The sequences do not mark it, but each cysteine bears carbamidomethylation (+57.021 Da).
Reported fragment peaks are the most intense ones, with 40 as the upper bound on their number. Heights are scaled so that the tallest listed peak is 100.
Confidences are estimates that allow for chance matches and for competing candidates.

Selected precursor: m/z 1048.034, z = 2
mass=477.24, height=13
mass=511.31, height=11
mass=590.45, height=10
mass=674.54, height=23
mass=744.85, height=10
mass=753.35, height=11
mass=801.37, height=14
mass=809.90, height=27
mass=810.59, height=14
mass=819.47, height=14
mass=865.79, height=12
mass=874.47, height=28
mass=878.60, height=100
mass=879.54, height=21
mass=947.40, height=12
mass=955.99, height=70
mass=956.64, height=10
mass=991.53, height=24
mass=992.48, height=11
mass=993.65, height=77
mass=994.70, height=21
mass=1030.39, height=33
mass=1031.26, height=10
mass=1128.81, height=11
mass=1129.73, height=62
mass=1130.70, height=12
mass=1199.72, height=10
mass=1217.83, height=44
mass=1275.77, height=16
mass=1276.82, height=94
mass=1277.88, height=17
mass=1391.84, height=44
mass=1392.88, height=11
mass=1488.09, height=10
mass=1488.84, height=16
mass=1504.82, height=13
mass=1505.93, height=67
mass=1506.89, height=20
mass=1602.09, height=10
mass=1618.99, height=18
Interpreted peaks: 477.24 is b4 | 511.31 is y4 | 590.45 is b5 | 674.54 is y5 | 819.47 is b7 | 865.79 is y14-H2O 2+ | 874.47 is y14 2+ | 878.60 is y7 | 879.54 is y7 M+1 | 955.99 is y15 2+ or b16 2+ | 991.53 is y16 2+ | 993.65 is y8 | 994.70 is y8 M+1 | 1129.73 is y9 | 1130.70 is y9 M+1 | 1199.72 is b10-H2O | 1217.83 is b10 | 1276.82 is y10 | 1277.88 is y10 M+1 | 1391.84 is y11 | 1392.88 is y11 M+1 | 1488.84 is y12-NH3 | 1505.93 is y12 | 1506.89 is y12 M+1 | 1618.99 is y13
Leading candidate: LAYEINDFK(+8)DGFYNIVR(+10)
Posterior probability: 99%
PTMs: a heavy SILAC label on K9 and a heavy SILAC label on R17; Share of listed intensity explained: 80%; Bond coverage: 11 of 16; Protein's organism: Staphylococcus aureus; Observed mass: 2094.053 Da; Order taken from the database: A2-Y3, G11-F12, N14-R17

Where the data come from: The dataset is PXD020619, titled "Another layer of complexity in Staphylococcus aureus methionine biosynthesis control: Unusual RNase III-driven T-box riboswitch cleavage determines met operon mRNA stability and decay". Derived from Staphylococcus aureus subsp. aureus str. Newman. The protease here was trypsin. The fragments were produced by CID. Fragment m/z values are accurate only to about 0.5.